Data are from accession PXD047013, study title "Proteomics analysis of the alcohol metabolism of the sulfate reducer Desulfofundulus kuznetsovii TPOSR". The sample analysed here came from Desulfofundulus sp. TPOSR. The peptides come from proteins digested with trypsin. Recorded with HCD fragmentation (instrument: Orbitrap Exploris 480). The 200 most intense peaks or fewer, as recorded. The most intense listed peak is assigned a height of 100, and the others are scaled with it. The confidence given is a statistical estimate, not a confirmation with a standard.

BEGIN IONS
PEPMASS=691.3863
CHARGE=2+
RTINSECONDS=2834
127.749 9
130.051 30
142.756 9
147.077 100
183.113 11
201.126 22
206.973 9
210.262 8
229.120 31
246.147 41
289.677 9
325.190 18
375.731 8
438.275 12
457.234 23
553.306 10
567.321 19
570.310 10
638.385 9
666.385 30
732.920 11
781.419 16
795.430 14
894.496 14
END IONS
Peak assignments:
147.077 y1 +Q
246.147 y2 +V
229.120 b2 +EV
457.234 b4 +LD
781.419 b7 +LPN
894.496 b8 +L
130.051 y1-NH3
795.430 y7-NH3
201.126 a2
325.190 int(LPN)
438.275 int(LPNL)
567.321 int(PNLIE)
666.385 int(PNLIEV)
Sequence: EVLDLPNLIEVQ [almost certain]
Modifications: none
Theoretical neutral mass: 1380.7500 Da
Precursor error: +5.8 ppm
Share of listed intensity explained: 78%
Bonds covered: 6 of 11
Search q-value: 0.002
From protein: DNA-directed RNA polymerase subunit beta (rpoB, A0A1M6LZP6)
Location: 19-30
Measured neutral mass: 1380.758 Da
Peptide ends: one end was not made by the enzyme
Residues the ladder does not order: E1-V2, L3-D4, L5-N7, I9-E10